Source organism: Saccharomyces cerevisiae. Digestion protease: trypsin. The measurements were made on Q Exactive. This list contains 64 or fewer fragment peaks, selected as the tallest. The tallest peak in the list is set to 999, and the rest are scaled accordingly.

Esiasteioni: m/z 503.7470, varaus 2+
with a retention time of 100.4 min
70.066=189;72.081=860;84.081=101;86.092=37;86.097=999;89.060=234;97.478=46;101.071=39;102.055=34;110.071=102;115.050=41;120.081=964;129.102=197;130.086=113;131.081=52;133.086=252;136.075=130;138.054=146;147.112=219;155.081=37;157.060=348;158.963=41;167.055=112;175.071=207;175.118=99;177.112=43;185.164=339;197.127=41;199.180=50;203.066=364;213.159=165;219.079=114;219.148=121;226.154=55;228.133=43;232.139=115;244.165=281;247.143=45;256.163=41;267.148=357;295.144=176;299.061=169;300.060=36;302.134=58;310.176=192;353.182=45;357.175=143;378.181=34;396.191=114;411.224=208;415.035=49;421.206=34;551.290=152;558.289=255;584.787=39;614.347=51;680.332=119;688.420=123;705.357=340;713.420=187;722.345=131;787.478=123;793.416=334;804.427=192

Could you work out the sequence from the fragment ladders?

In neutral form, the 2+ precursor at m/z 503.7470 has a mass of 1005.479 Da.

y-ion series, C-terminus onward, starting at 19.018 (water plus a proton):
y1 147.112: +128.094 = K
y2 310.176: +163.064 = Y
y3 411.224: +101.048 = T
y4 558.289: +147.065 = F
y5 705.357: +147.068 = F
y6 804.427: +99.070 = V
Step from the final y ion to the whole peptide (MH+): 202.06 = a gap consistent with A + M, or D + S

b ions, from the N-terminus, starting at a proton (1.007):
b2 203.066: +202.059 = a gap consistent with A + M, or D + S
b3 302.134: +99.068 = V

Combined: <202.059>VFFTYK. These steps give only the mass of each gap.

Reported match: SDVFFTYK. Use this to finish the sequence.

202.059 Da is SD, whose residues add up to 202.059.
The peptide's calculated mass is 1005.481 Da.

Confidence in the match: near certain, 99%
Fragment matches:
- 72.081: immonium V
- 84.081: immonium K-17
- 120.081: immonium F
- 129.102: y1-18
- 130.086: y1-17
- 136.075: immonium Y
- 147.112: y1
- 175.071: a2
- 203.066: b2
- 302.134: b3
- 310.176: y2
- 353.182: y5(2+)
- 378.181: int FFT-18
- 396.191: int FFT
- 411.224: y3
- 558.289: y4
- 705.357: y5
- 804.427: y6